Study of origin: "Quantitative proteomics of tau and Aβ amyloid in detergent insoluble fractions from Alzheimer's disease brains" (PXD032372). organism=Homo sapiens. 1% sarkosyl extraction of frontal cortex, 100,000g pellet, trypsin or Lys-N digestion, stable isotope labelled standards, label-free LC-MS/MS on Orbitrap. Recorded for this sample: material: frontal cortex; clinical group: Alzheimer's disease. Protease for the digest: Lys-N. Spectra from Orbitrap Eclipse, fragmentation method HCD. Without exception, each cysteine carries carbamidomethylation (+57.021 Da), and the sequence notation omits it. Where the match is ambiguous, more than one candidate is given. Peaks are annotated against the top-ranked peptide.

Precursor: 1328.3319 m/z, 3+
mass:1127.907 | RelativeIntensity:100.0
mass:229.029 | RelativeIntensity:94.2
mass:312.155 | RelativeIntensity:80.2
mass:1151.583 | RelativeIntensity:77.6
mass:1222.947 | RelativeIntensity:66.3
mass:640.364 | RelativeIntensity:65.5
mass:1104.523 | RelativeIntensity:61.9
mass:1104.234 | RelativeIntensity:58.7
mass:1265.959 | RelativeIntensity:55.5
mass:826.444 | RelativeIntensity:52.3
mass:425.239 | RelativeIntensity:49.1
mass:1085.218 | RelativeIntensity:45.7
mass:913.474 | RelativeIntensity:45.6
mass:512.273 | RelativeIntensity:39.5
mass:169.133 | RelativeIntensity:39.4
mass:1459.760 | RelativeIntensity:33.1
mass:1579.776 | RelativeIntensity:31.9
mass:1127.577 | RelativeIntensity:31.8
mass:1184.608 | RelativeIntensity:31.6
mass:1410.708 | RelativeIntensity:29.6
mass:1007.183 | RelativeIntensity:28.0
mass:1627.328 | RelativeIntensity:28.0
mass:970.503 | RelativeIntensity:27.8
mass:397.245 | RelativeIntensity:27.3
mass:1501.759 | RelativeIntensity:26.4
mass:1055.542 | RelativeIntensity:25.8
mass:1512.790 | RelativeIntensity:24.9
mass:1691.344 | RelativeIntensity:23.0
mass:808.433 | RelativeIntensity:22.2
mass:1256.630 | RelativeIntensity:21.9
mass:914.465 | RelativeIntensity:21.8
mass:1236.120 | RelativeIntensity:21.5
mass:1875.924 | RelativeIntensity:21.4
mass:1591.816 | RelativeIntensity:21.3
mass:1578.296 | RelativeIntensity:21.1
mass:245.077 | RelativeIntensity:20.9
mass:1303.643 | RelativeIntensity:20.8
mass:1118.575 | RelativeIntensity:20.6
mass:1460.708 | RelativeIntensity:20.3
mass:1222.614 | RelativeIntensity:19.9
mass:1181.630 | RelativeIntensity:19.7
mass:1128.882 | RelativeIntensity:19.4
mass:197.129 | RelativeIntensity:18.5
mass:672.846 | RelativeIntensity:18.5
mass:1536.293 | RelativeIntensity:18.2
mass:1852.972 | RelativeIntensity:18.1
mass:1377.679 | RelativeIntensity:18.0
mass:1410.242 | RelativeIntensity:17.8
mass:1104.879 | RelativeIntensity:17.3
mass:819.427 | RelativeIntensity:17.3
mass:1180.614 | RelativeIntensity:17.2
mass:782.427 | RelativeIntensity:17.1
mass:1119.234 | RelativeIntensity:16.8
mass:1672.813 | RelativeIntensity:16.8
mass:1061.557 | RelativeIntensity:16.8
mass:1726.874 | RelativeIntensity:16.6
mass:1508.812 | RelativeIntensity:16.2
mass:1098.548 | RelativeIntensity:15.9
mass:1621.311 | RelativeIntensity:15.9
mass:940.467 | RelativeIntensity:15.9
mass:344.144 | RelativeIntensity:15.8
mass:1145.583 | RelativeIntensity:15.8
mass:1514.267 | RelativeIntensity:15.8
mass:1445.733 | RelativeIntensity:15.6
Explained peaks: 1512.790 (y15) | 197.129 (b2 +PV) | 312.155 (b3 +D) | 425.239 (b4 +L) | 512.273 (b5 +S) | 640.364 (b6 +K) | 826.444 (b7 +W) | 913.474 (b8 +S) | 970.503 (b9 +G) | 1180.614 (b11 +PL) | 1508.812 (b14 +SLQ) | 819.427 (b15^2+ +E) | 1236.120 (b22^2+) | 808.433 (b7-H2O) | 169.133 (a2) | 397.245 (a4) | 344.144 (internal EVD)
Sequence: PVDLSKWSGPLSLQEVDEQPQHPLHVTYAGAAVDELG (prob. 0.90)
Modified residues: none
Elemental formula: C178H272N46O58
Theoretical neutral mass: 3981.9749 Da
Precursor error: -0.2 ppm
Explained intensity: 30%
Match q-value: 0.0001
From protein: Phosphatidylethanolamine-binding protein 1 (PEBP1, P30086)
Location: 2-38
Measured neutral mass: 3981.974 Da
Order taken from the database: P1-V2, P10-L11, S12-Q14, V16-H22, P23-G37